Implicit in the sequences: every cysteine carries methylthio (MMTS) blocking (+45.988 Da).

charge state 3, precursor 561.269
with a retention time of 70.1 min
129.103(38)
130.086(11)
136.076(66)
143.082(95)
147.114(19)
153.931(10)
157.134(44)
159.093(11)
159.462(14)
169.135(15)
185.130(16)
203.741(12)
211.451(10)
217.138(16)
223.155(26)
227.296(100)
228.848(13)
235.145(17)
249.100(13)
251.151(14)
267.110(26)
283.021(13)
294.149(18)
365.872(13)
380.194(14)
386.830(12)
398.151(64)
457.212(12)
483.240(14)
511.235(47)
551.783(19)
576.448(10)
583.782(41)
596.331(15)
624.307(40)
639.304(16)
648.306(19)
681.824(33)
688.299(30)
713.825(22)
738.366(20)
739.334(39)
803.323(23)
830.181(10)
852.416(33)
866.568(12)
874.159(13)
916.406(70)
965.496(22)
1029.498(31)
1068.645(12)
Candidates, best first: {"AAIMEHILDGSSYM(ox)K": "confident"}
Formula: C72H116N18O24S2
Bonds covered: 11 of 14
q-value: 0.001
Neutral mass: 1680.785 Da
Termini: one end was not made by the enzyme
Stretches of unproven order: G10-S12
Fragment assignments: 129.103: y1-H2O | 130.086: y1-NH3 | 136.076: Y immonium | 143.082: b2 | 147.114: y1 | 294.149: y2 | 380.194: int(EHI) | 398.151: int(MEH) | 457.212: y3 | 511.235: int(IMEH) | 551.783: y10-CH4SO 2+ | 583.782: y10 2+ | 639.304: y11-H2O 2+ | 648.306: y11 2+ | 681.824: y12-CH4SO 2+ | 688.299: y6 | 713.825: y12 2+ | 803.323: y7 | 852.416: y8-CH4SO | 916.406: y8 | 965.496: y9-CH4SO | 1029.498: y9

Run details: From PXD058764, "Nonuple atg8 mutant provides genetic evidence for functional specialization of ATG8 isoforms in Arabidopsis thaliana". Species of origin: Arabidopsis thaliana. Sample details: strain: Col-0; material: seedlings, 7-day-old; extract: streptavidin pull-down of biotinylated proteins, on-bead trypsin digest. Protease used: trypsin. Instrument used: Orbitrap Exploris 480. Fragmentation used: HCD.